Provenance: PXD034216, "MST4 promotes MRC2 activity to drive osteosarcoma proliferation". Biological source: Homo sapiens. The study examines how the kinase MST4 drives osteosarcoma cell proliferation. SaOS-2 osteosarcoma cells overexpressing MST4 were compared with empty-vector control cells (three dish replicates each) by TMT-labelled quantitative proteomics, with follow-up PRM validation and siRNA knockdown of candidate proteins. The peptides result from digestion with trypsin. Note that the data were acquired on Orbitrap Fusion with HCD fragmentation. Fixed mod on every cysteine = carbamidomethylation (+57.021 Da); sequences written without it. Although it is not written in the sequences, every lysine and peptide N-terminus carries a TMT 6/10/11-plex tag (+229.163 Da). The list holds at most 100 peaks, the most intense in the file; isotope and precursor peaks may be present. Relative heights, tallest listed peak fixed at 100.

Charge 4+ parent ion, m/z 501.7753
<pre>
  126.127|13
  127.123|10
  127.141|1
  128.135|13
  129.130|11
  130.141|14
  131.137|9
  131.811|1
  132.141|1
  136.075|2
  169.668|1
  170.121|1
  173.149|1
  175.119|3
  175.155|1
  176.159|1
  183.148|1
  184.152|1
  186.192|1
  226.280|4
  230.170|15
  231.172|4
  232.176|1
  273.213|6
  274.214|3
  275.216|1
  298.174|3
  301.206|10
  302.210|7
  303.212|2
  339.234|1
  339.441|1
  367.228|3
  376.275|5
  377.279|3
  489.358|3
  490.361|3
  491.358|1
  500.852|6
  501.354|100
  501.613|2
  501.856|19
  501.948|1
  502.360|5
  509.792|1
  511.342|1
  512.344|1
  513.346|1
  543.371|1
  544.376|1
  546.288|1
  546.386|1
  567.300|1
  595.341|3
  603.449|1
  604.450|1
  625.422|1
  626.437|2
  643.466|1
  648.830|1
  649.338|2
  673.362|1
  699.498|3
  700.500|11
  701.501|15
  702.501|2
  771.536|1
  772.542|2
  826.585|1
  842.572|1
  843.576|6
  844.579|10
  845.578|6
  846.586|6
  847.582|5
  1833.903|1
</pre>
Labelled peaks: 175.119: y1, 546.288: y4, 509.792: y6^2, 567.300: y7^2, 648.830: y8^2, 367.228: b1, 595.341: b3, 298.174: b3^2, 339.234: a1, 136.075: imm Y, 230.170: intact tag, 126.127: reporter, 127.123: reporter, 128.135: reporter, 129.130: reporter, 130.141: reporter, 131.137: reporter, 132.141: reporter 13C, 231.172: intact tag 13C, 232.176: intact tag 13C2
Likeliest peptide: HIDLYDKDEIER - 0.90
Modifications: only the fixed ones; Formula: C83[13C]8H144N20[15N]2O28; Calculated monoisotopic mass: 2003.0730 Da; Mass error: -0.4 ppm; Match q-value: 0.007; Protein's organism: Homo sapiens; Neutral mass: 2003.072 Da; Order not fixed by the main ion series: I2-D3, K7-D8, E9-E11